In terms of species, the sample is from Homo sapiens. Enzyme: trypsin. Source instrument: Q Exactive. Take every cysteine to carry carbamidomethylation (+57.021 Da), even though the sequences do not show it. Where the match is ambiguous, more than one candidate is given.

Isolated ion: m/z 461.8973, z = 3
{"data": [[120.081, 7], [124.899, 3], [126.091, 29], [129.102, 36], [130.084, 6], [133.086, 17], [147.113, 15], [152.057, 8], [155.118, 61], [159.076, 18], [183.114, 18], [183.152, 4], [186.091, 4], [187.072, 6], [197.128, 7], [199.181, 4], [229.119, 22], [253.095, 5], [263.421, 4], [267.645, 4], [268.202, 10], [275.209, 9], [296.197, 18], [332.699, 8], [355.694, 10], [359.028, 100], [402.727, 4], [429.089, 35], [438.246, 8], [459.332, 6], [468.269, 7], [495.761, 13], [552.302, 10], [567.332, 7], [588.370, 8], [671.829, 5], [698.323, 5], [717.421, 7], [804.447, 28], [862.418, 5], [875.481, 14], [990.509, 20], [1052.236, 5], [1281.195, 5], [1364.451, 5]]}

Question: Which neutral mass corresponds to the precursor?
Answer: 1382.670 Da, which is the difference m/z − 1.00728 multiplied by 3.

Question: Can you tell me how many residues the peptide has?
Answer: Its length is 12 residues.

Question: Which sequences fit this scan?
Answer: S[Phospho]LLDASEEAIKK - high

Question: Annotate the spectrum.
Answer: 147.113 y1, 275.209 y2, 459.332 y4, 588.370 y5, 717.421 y6, 804.447 y7, 402.727 y7^2, 875.481 y8, 438.246 y8^2, 990.509 y9, 495.761 y9^2, 552.302 y10^2, 129.102 y1-H2O, 130.084 y1-NH3, 183.114 b2-H3PO4, 296.197 b3-H3PO4, 253.095 a2

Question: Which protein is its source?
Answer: Vinculin (VCL, P18206), residues 721 to 732.

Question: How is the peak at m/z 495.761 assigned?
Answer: The peak at m/z 495.761 comes from y9^2, that is, the last 9 residues (DASEEAIKK), charge 2+.

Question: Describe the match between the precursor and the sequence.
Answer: The theoretical value, m/z 461.8971, yields a relative error of +0.5 ppm.